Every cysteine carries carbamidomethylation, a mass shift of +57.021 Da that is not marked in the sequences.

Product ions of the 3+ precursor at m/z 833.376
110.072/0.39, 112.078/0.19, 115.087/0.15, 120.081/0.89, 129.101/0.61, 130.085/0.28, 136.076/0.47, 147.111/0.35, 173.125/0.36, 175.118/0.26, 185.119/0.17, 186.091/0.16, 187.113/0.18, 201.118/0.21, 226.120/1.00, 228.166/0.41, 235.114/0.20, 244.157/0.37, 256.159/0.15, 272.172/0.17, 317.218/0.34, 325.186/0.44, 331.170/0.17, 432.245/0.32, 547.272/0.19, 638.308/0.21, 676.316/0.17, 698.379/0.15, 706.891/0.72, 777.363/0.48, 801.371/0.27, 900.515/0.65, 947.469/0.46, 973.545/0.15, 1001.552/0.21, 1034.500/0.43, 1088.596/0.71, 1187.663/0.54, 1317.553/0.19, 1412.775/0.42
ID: MGIQHAYSENADFSGLTEDN[Deamidated]GLK, secure
PTMs: deamidation on N20
Elemental formula: C106H160N28O40S
Theoretical neutral mass: 2497.1067 Da
Matched intensity: 43%
Fragment matches:
- imm(H), 110.072
- imm(F), 120.081
- y1-H2O, 129.101
- y1-NH3, 130.085
- imm(Y), 136.076
- y1, 147.111
- y3, 317.218
- y4, 432.245
- y5, 547.272
- b6, 638.308
- y6, 676.316
- y7, 777.363
- b7, 801.371
- y9, 947.469
- y10, 1034.500
- b12, 1317.553

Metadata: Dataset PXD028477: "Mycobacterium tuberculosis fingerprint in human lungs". The study covers Homo sapiens and Mycobacterium tuberculosis H37Rv. Proteins were cut into peptides with trypsin. The peptides were measured on Q Exactive HF-X.